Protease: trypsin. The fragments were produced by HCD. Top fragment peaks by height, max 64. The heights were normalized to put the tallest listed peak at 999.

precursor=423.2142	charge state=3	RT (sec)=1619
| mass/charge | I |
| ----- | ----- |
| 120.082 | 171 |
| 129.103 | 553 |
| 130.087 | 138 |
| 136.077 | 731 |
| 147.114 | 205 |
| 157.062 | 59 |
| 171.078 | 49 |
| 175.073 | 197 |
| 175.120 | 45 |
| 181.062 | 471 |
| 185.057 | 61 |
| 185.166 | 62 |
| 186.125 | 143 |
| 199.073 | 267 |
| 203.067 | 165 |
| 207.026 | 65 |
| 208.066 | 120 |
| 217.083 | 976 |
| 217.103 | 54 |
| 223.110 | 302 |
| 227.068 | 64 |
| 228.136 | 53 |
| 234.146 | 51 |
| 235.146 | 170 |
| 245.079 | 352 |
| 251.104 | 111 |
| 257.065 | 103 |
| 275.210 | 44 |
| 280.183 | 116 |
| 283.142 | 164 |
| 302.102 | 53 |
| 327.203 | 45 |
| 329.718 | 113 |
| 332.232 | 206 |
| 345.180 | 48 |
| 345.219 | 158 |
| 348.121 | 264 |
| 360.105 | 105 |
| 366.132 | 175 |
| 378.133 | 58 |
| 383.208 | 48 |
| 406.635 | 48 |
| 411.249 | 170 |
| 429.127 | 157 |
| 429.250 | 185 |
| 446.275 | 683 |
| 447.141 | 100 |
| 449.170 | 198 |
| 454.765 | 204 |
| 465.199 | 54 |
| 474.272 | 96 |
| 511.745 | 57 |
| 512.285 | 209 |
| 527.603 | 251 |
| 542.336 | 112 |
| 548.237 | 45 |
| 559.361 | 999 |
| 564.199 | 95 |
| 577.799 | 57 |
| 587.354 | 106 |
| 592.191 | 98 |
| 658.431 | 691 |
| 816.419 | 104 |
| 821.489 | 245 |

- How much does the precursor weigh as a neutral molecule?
  1266.621 Da, found by subtracting 1.00728 from the m/z and multiplying the difference by 3.

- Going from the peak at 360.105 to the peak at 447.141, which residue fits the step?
  A residue mass of 87.032, that of serine (S), matches the observed gap of 87.036.

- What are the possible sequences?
  * DEDSYVINGKK: 99%

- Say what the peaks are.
  129.103 = y1-H2O | 130.087 = y1-NH3 | 136.077 = immonium Y | 147.114 = y1 | 175.073 = int. DS-CO | 185.057 = int. DS-H2O | 186.125 = int. GK | 203.067 = int. DS | 217.083 = a2 | 223.110 = int. SY-CO | 227.068 = b2-H2O | 228.136 = int. IN | 245.079 = b2 | 251.104 = int. SY | 275.210 = y2 | 280.183 = y5(2+) | 327.203 = int. VIN | 329.718 = y6(2+) | 332.232 = y3 | 348.121 = int. DSY-H2O | 360.105 = b3 | 366.132 = int. DSY | 411.249 = y7(2+) | 429.127 = b4-H2O | 429.250 = y4-NH3 | 446.275 = y4 | 447.141 = b4 | 454.765 = y8(2+) | 465.199 = int. DSYV | 512.285 = y9(2+) | 542.336 = y5-NH3 | 559.361 = y5 | 592.191 = b5-H2O | 658.431 = y6 | 821.489 = y7

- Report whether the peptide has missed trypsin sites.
  missed=1; after K10.